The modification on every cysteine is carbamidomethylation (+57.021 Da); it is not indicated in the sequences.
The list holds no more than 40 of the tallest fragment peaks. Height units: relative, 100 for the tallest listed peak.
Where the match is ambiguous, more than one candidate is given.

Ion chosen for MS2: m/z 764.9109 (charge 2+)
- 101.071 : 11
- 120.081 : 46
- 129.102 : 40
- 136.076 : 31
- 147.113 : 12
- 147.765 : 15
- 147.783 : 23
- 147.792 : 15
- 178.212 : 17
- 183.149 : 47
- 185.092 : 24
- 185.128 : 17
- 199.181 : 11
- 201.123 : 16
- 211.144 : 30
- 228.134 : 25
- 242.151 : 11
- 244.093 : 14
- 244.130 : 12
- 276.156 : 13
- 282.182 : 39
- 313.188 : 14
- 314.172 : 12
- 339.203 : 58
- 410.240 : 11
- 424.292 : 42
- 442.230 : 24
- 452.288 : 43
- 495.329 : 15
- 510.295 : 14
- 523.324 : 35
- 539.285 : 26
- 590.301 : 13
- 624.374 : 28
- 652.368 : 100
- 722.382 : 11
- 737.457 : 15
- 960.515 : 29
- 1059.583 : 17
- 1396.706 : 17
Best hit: unknown
Observed mass: 1527.807 Da

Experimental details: The sample derives from Borreliella burgdorferi. Conditions of this sample: run type: fraction series; strain: B31-5A4; extract: total proteome, high pH reversed-phase fractionation; fraction: fraction 12.